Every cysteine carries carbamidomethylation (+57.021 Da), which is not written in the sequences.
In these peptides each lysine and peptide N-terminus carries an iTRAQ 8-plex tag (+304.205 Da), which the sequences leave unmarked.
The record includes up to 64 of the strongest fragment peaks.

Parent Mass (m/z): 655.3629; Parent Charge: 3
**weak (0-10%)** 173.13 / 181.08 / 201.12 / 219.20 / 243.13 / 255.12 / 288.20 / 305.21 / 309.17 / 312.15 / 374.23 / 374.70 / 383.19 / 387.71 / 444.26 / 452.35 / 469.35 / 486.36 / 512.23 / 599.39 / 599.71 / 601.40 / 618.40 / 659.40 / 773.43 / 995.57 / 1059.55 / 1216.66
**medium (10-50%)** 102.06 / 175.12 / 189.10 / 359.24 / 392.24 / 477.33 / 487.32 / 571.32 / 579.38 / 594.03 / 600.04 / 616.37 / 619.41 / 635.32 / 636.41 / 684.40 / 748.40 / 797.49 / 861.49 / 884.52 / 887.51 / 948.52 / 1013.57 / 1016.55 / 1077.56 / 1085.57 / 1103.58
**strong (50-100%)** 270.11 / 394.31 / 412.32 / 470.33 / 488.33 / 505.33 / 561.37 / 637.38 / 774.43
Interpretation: SLPGDLESLLM(ox)EALR (0.99)
Formula: C78[13C]7H146N21[15N]O28S
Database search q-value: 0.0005
Source protein: tRNA ligase phosphodiesterase domain-containing protein (PTTT1_LOCUS7939, A0A8J9SX34)
Taxon: Phaeodactylum tricornutum
Order not shown by the fragments: P3-G4, M11-E12
Peak labels: [(102.06, "Imm-E"), (175.12, "y1"), (270.11, "internal PGD"), (288.20, "y2"), (305.21, "tag ion"), (359.24, "y3"), (374.70, "y6(2+)"), (383.19, "internal LPGD"), (392.24, "b1"), (477.33, "a2"), (487.32, "b2-18"), (505.33, "b2"), (512.23, "internal PGDLE"), (571.32, "y5-64"), (635.32, "y5"), (659.40, "b4"), (684.40, "y6-64"), (748.40, "y6"), (774.43, "b5"), (797.49, "y7-64"), (861.49, "y7"), (884.52, "y8-64"), (887.51, "b6"), (948.52, "y8"), (1013.57, "y9-64"), (1016.55, "b7"), (1059.55, "y9-18"), (1077.56, "y9"), (1085.57, "b8-18"), (1103.58, "b8"), (1216.66, "b9")]

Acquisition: The biological material was derived from Phaeodactylum tricornutum. Trypsin digestion, iTRAQ 8-plex labelling, fractionation, IMAC phosphopeptide enrichment for phospho runs, LC-MS/MS on LTQ Orbitrap Velos or Velos Pro. The sample: material: cells. The digest was prepared with trypsin. The data come from LTQ Orbitrap Velos.